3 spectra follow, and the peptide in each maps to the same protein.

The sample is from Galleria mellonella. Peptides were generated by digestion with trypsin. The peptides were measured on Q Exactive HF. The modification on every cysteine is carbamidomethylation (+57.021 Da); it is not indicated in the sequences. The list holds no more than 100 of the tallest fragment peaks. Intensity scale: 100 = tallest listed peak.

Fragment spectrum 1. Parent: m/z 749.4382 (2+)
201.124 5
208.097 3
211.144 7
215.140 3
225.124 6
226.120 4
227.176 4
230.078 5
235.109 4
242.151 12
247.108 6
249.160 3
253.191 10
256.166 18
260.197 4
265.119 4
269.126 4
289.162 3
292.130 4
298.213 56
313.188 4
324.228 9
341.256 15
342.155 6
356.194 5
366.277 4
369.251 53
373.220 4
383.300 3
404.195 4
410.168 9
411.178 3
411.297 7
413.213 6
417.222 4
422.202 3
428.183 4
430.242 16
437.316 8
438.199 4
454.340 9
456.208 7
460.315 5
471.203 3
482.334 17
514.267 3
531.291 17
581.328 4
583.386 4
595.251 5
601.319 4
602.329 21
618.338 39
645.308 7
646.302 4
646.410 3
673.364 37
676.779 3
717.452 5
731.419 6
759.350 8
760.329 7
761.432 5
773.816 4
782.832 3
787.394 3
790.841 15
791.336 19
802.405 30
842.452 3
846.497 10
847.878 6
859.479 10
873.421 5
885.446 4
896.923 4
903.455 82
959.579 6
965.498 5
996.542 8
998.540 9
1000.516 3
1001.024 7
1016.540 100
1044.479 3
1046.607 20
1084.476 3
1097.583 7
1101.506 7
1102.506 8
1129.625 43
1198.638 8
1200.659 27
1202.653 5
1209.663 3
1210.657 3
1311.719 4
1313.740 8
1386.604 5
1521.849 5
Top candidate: LALAILTEAATGPTR (confidence 0.99)
Identified fragments: y3 at 373.220 | y4 at 430.242 | y5 at 531.291 | y6 at 602.329 | y7 at 673.364 | y8 at 802.405 | y9 at 903.455 | y10 at 1016.540 | y11 at 1129.625 | y12 at 1200.659 | y13 at 1313.740 | b3 at 298.213 | b4 at 369.251 | b5 at 482.334 | y3-NH3 at 356.194 | y4-NH3 at 413.213 | y5-NH3 at 514.267 | y9-H2O at 885.446 | a4 at 341.256 | a5 at 454.340 | int. LT at 215.140 | int. IL at 227.176 | int. ALA at 256.166 | int. LAIL at 411.297

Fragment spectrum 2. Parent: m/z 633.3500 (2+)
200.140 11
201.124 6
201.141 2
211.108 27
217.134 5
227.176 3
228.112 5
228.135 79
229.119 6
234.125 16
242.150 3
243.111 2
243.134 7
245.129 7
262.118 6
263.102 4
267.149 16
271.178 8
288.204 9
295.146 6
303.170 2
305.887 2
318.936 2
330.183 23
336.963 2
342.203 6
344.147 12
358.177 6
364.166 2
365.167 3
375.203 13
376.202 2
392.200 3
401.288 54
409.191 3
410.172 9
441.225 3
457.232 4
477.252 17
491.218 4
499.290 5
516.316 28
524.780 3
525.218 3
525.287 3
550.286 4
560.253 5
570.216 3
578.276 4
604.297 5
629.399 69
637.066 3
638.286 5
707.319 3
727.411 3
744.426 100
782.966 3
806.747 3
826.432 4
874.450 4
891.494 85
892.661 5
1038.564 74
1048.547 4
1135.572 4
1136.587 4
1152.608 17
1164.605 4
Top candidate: LNFFDIDLLR (confidence 0.99)
Identified fragments: y2 at 288.204 | y3 at 401.288 | y4 at 516.316 | y5 at 629.399 | y6 at 744.426 | y7 at 891.494 | y8 at 1038.564 | y9 at 1152.608 | b2 at 228.135 | b3 at 375.203 | y2-NH3 at 271.178 | y4-NH3 at 499.290 | y9-NH3 at 1135.572 | b2-NH3 at 211.108 | b3-NH3 at 358.177 | a2 at 200.140 | int. DI-CO at 201.124 | int. LL at 227.176 | int. DI at 229.119 | int. NF-CO at 234.125 | int. NF at 262.118 | int. FD at 263.102 | int. FF-CO at 267.149 | int. FF at 295.146 | int. IDL at 342.203 | int. DID at 344.147 | int. NFF at 409.191 | int. FFD at 410.172 | int. DIDL at 457.232 | int. FDID at 491.218 | a2 13C at 201.141

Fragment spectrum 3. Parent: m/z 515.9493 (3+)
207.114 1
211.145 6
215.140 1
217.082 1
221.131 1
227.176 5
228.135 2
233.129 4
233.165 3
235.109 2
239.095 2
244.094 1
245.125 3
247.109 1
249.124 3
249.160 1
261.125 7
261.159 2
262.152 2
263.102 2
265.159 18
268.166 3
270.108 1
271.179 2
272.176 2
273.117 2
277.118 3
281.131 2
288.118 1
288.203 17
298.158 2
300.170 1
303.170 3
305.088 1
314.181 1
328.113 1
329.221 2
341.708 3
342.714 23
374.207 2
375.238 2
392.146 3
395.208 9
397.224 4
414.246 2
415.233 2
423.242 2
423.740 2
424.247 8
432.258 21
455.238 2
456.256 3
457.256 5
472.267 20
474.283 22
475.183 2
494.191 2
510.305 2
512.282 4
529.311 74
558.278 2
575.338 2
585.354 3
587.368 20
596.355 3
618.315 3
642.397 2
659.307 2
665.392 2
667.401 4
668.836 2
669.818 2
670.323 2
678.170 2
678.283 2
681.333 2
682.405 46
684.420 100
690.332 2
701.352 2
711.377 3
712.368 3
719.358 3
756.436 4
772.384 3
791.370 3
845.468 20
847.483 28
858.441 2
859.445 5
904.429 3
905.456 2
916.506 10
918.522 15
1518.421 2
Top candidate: LLFEDTANLPGISR (confidence 0.99)
Identified fragments: y2 at 262.152 | y3 at 375.238 | y4 at 432.258 | y5 at 529.311 | y5(2+) at 265.159 | y6 at 642.397 | y7 at 756.436 | y8(2+) at 414.246 | b2 at 227.176 | b5 at 618.315 | b6 at 719.358 | b8 at 904.429 | y2-NH3 at 245.125 | y4-NH3 at 415.233 | y5-NH3 at 512.282 | y9-NH3(2+) at 456.256 | b6-H2O at 701.352 | b7-H2O at 772.384 | int. LPG at 268.166 | int. DTA-H2O at 270.108 | int. DTA at 288.118 | int. FED at 392.146
Probably mixed in: LAYPIWLR, charge 2, m/z 516.31; its peaks: y2 at 288.203 | y3 at 474.283 | y4 at 587.368 | y5 at 684.420 | y6 at 847.483 | y7 at 918.522

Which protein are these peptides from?
Uncharacterized protein LOC113520269 (LOC113520269, A0ABM3MSH6).

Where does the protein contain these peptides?
LALAILTEAATGPTR (105-119), LLFEDTANLPGISR (354-367), LNFFDIDLLR (506-515).

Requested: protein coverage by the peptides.
39 out of 901 residues (4%).